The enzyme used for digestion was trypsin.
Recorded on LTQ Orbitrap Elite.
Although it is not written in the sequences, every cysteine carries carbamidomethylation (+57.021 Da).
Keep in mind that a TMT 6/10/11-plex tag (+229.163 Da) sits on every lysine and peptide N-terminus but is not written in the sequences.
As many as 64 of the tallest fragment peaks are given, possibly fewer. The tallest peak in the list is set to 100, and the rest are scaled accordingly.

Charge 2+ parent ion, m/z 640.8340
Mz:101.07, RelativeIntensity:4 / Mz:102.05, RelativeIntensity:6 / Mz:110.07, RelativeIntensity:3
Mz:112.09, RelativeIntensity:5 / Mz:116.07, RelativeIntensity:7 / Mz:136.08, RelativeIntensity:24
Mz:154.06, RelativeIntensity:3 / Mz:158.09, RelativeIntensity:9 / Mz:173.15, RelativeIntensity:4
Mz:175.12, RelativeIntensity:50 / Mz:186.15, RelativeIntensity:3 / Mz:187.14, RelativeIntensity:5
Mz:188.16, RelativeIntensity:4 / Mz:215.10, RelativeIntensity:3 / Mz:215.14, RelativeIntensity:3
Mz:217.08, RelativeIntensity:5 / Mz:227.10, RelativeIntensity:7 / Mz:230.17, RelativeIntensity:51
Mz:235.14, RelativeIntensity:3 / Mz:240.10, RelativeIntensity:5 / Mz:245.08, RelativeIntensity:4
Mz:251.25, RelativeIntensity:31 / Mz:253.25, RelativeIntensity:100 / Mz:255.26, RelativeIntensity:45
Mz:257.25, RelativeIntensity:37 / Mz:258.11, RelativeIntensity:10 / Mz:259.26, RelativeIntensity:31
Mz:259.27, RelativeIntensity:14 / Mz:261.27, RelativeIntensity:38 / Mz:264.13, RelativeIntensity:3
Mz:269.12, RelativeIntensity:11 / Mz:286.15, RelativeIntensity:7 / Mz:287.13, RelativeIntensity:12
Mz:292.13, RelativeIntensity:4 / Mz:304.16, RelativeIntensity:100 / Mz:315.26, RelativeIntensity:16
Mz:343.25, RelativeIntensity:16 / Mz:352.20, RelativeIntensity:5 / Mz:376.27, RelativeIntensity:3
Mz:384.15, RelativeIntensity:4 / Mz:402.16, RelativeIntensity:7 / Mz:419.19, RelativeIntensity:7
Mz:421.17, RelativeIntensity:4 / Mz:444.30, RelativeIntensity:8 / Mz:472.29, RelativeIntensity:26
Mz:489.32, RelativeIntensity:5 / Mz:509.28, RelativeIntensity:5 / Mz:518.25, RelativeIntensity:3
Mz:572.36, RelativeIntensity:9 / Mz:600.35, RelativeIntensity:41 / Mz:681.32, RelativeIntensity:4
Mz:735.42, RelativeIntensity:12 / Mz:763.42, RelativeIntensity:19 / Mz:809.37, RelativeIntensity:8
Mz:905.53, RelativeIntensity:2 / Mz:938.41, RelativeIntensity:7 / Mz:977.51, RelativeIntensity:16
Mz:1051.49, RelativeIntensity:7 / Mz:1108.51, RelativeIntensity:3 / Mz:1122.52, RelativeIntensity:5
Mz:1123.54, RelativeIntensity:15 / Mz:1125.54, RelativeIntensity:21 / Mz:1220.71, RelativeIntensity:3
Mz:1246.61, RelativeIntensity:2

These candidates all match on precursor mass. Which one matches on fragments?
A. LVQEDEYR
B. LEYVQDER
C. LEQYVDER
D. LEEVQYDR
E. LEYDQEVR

Answer: C

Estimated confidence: very high
Peak annotations: y1 = 175.12, y2 = 304.16, y3 = 419.19, y4 = 518.25, y5 = 681.32, y6 = 809.37, y7 = 938.41, b1 = 343.25, b2 = 472.29, b3 = 600.35, b4 = 763.42, b6 = 977.51, y1-NH3 = 158.09, y2-H2O = 286.15, y2-NH3 = 287.13, y3-NH3 = 402.16, a1 = 315.26, a2 = 444.30, a3 = 572.36, a4 = 735.42, internal VD = 215.10, internal DE-CO = 217.08, internal EQ-H2O = 240.10, internal DE = 245.08, internal EQ = 258.11, internal QY-CO = 264.13, internal QY = 292.13, internal EQY = 421.17, imm. Q = 101.07, imm. E = 102.05, imm. R-NH3 = 112.09, imm. Y = 136.08, whole tag = 230.17